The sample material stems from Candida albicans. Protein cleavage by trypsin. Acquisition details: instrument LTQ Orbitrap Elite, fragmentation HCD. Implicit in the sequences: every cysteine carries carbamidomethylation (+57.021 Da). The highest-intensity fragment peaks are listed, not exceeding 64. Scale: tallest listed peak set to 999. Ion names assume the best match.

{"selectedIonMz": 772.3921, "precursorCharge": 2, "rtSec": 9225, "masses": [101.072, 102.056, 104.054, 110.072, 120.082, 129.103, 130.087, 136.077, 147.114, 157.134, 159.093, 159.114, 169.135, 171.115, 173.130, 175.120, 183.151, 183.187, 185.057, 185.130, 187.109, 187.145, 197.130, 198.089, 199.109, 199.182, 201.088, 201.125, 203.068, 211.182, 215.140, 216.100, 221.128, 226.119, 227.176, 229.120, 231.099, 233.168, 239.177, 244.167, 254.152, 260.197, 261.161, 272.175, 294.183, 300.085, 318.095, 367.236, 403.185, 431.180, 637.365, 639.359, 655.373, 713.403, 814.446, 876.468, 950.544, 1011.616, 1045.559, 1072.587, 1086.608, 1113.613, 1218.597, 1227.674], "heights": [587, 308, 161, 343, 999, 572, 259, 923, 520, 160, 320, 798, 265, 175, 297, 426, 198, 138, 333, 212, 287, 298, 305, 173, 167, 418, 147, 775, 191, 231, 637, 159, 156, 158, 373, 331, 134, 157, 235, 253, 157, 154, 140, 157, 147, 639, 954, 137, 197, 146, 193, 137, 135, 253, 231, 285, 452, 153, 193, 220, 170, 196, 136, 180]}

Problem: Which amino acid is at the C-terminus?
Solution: Lysine, written K.

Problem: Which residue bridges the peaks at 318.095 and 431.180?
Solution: Gap: 113.085 | Match: leucine or isoleucine (L/I) | Residue mass: 113.084

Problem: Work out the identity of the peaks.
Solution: 104.05 immonium M, 120.08 immonium F, 129.10 y1-H2O+, 130.09 y1-NH3+, 136.08 immonium Y, 147.11 y1+, 185.06 b2-H2O+, 203.07 b2+, 300.09 b3-H2O+, 318.10 b3+, 403.19 a4+, 431.18 b4+, 639.36 y5+, 950.54 y8+, 1113.61 y9+

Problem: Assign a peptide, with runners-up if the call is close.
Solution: DSDIYPTIFTLMK (confidence 99%)

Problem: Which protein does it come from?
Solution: SUI1 domain-containing protein (CAALFM_C101900CA, A0A1D8PCL3), residues 80 to 92.

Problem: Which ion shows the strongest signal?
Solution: The ion at m/z 120.082 is immonium F, corresponding to the immonium ion of phenylalanine.

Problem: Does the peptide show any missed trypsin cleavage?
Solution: The peptide contains none.